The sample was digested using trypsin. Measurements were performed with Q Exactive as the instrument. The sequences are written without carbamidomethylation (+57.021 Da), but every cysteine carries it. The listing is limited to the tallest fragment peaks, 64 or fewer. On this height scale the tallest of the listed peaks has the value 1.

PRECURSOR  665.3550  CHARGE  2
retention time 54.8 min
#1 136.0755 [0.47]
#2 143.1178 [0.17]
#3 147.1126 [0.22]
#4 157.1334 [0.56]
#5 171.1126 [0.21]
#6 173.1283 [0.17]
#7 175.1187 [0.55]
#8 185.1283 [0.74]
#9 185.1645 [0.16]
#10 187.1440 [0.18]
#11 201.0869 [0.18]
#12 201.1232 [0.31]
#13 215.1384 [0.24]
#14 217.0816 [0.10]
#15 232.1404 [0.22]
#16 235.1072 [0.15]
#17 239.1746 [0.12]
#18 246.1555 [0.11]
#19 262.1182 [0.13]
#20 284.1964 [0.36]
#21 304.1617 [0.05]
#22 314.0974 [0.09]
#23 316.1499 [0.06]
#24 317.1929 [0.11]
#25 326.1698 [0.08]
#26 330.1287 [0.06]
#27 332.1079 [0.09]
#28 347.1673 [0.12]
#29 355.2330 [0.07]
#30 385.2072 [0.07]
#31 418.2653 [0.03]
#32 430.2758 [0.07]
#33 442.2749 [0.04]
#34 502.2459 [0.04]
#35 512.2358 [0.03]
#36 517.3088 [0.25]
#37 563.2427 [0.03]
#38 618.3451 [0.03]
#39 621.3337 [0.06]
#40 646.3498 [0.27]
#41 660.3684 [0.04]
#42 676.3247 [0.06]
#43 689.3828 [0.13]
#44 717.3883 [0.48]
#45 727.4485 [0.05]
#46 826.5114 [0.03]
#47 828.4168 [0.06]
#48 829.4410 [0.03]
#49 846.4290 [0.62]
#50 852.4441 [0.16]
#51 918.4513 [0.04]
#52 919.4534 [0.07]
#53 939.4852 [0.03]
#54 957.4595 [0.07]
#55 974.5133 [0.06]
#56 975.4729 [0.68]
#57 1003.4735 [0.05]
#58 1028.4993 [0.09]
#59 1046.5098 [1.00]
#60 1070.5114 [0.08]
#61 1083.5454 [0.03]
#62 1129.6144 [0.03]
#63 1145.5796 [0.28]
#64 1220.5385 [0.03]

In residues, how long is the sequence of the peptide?
13 amino acid residues.

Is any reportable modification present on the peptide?
Yes. Mods: deamidation on Q5.

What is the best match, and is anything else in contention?
ALVAQ(+0.98)EAESLAAR
Match confidence: 0.99

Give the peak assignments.
1046.5098 [y10] | 185.1283 [b2] | 975.4729 [y9] | 846.4290 [y8] | 157.1334 [a2] | 175.1187 [y1] | 717.3883 [y7] | 284.1964 [b3] | 201.1232 [int. SL] | 1145.5796 [y11] | 646.3498 [y6] | 517.3088 [y5] | 171.1126 [int. VA] | 201.0869 [int. AQ(+0.98)] | 143.1178 [int. VA-CO] | 173.1283 [int. SL-CO] | 317.1929 [y3] | 246.1555 [y2] | 217.0816 [int. ES] | 1028.4993 [y10-H2O] | 957.4595 [y9-H2O] | 430.2758 [y4] | 355.2330 [b4] | 828.4168 [y8-H2O] | 330.1287 [int. AQ(+0.98)E]

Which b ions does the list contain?
b2, b3 and b4.

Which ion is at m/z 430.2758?
The ion observed at m/z 430.2758 is y4. It represents the last 4 residues (LAAR), charge 1+.

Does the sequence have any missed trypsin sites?
The peptide contains none.

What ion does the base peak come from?
m/z 1046.5098 is identified as y10, representing the last 10 residues (AQEAESLAAR), charge 1+.